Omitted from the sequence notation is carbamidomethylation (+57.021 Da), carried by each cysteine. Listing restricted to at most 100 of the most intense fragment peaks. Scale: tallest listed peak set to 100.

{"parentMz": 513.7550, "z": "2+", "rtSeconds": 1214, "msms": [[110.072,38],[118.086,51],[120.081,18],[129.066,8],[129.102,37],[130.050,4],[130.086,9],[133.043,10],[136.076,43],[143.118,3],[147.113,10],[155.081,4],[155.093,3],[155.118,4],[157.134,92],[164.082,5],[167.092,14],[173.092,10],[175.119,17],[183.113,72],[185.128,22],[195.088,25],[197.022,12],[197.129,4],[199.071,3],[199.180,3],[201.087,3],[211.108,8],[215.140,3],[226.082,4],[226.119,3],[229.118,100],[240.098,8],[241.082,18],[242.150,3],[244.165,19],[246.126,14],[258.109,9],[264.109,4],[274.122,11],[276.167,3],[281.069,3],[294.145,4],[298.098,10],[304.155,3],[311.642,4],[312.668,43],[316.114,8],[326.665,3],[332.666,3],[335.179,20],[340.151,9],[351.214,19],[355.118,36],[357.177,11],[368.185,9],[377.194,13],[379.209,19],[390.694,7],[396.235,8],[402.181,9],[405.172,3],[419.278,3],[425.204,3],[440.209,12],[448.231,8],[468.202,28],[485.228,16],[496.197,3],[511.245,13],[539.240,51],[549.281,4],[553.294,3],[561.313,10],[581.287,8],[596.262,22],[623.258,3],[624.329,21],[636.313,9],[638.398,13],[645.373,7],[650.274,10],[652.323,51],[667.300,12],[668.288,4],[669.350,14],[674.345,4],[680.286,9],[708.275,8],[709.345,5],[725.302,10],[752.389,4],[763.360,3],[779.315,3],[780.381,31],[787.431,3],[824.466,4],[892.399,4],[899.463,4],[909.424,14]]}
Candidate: ALGHCLQEV
P(correct): 0.99
Runners-up: n/a
Molecular formula: C43H71N13O14S; Intensity explained: 46%; Cleavages seen: 7 of 8; From protein: Pulmonary surfactant-associated protein B (SFTPB, P07988); Location: 51-59; Measured neutral mass: 1025.495 Da; Termini: one end was not made by the enzyme
Fragment annotation: Imm-H 110.072; y1 118.086; Imm-C(cam) 133.043; a2 157.134; b2 185.128; y2-H2O 229.118; b3 242.150; b6^2+ 326.665; a4 351.214; GHC internal 355.118; y3-H2O 357.177; b4 379.209; b7^2+ 390.694; CLQ internal 402.181; LGHC internal 468.202; a5 511.245; b5 539.240; a6 624.329; b6 652.323; a7 752.389; b7-NH3 763.360; b7 780.381; b8-NH3 892.399; b8 909.424

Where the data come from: The origin of the sample is Homo sapiens. Experimental condition: material: sputum. Peptides were produced with trypsin as the protease. Instrument used: Q Exactive HF.